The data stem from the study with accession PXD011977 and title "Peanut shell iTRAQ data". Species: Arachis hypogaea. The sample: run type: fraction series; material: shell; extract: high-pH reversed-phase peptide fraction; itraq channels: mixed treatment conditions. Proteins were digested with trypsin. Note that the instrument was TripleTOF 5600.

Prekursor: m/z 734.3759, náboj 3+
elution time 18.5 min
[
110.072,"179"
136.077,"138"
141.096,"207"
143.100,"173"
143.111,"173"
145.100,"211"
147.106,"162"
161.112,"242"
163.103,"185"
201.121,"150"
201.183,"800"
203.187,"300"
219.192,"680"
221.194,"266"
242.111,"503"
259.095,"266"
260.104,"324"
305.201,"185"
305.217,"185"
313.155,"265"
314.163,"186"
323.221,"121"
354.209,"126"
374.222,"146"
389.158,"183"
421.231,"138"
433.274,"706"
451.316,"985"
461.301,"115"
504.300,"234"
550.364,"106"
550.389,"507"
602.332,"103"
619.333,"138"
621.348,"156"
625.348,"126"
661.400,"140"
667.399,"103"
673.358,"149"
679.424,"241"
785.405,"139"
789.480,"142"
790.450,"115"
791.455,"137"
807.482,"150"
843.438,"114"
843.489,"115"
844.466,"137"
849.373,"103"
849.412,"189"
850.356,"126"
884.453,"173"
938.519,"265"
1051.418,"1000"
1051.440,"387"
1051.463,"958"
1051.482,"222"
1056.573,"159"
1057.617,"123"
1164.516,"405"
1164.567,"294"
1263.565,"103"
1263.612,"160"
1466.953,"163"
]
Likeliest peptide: [iTRAQ8plex]-QADDDSDLVMQEVK[iTRAQ8plex]
Confidence: 99%
Mods: an iTRAQ 8-plex tag on the N-terminus and an iTRAQ 8-plex tag on K14
Calculated monoisotopic mass: 2200.1143 Da
Backbone bonds with an ion: 11 of 13
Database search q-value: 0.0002
Residues the ladder does not order: S6-D7
Ion assignments:
[
110.072,"179" <?>
136.077,"138" <?>
141.096,"207" <?>
143.100,"173" <?>
143.111,"173" <?>
145.100,"211" <?>
147.106,"162" <?>
161.112,"242" <?>
163.103,"185" <?>
201.121,"150" <?>
201.183,"800" <?>
203.187,"300" <?>
219.192,"680" <?>
221.194,"266" <?>
242.111,"503" <?>
259.095,"266" <?>
260.104,"324" <?>
305.201,"185" <?>
305.217,"185" <?>
313.155,"265" <?>
314.163,"186" <?>
323.221,"121" <?>
354.209,"126" <?>
374.222,"146" <?>
389.158,"183" <?>
421.231,"138" <?>
433.274,"706" <b1>
451.316,"985" <y1>
461.301,"115" <?>
504.300,"234" <b2>
550.364,"106" <?>
550.389,"507" <y2>
602.332,"103" <?>
619.333,"138" <b3>
621.348,"156" <?>
625.348,"126" <?>
661.400,"140" <?>
667.399,"103" <?>
673.358,"149" <?>
679.424,"241" <y3>
785.405,"139" <?>
789.480,"142" <y4-H2O>
790.450,"115" <y4-NH3>
791.455,"137" <?>
807.482,"150" <y4>
843.438,"114" <?>
843.489,"115" <?>
844.466,"137" <?>
849.373,"103" <b5>
849.412,"189" <y12++>
850.356,"126" <?>
884.453,"173" <?>
938.519,"265" <y5>
1051.418,"1000" <?>
1051.440,"387" <b7>
1051.463,"958" <?>
1051.482,"222" <?>
1056.573,"159" <?>
1057.617,"123" <?>
1164.516,"405" <b8>
1164.567,"294" <?>
1263.565,"103" <?>
1263.612,"160" <b9>
1466.953,"163" <?>
]